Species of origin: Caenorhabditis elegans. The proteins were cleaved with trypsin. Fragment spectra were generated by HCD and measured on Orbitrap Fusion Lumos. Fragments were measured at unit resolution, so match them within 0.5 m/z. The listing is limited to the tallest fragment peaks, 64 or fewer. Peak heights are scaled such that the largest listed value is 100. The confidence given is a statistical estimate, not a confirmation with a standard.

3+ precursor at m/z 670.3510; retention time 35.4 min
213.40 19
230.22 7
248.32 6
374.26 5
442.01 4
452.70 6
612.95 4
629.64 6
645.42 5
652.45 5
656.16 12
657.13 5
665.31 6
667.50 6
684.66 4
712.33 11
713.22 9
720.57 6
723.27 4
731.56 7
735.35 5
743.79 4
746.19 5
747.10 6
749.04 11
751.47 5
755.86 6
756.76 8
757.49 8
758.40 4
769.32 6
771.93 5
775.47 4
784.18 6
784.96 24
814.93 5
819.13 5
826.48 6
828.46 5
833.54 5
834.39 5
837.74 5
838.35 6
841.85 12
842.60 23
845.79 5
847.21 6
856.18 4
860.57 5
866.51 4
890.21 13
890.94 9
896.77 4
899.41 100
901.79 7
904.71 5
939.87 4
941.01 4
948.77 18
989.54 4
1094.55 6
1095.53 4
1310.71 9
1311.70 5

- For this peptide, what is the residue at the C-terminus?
  K, that is, lysine.

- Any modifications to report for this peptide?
  Modifications to report: none.

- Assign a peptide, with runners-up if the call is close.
  LVNDGSLSEEMFRIGLTK
Probability: 0.99

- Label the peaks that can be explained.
  213.40 [b2]; 230.22 [y2-H2O]; 248.32 [y2]; 656.16 [y11++]; 712.33 [y12++]; 755.86 [y13++]; 834.39 [y7]; 841.85 [y15++]; 890.21 [y16-H2O++]; 899.41 [y16++]; 948.77 [y17++]; 1094.55 [y9]; 1095.53 [y9 isotope]; 1310.71 [y11]; 1311.70 [y11 isotope]